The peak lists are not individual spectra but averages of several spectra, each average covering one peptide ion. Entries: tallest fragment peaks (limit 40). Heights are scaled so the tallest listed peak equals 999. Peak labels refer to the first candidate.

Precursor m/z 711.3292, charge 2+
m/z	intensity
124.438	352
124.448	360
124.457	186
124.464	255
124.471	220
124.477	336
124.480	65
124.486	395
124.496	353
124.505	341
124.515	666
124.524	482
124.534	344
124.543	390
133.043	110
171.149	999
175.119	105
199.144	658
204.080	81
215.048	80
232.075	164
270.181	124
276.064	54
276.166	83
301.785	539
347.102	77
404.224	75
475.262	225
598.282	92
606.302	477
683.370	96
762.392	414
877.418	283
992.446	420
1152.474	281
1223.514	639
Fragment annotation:
- 133.043: imm(C(cam))
- 171.149: a2
- 175.119: y1
- 199.144: b2
- 204.080: internal AC[Carbamidomethyl]-CO
- 232.075: internal AC[Carbamidomethyl]
- 270.181: b3
- 276.064: internal C[Carbamidomethyl]D
- 276.166: y2
- 347.102: internal AC[Carbamidomethyl]D
- 404.224: y3
- 475.262: y4
- 606.302: y5
- 762.392: y7
- 877.418: y8
- 992.446: y9
- 1152.474: y10
- 1223.514: y11
Peptide call: VVAC[Carbamidomethyl]DDGVMAQTR 99%
Calculated monoisotopic mass: 1420.6439 Da; Explained intensity: 49%; Protein: Selenocysteine-specific elongation factor (selB, P14081); Protein positions: 81-93

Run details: The biological source of the sample is Escherichia coli. Fragment ions were generated by HCD.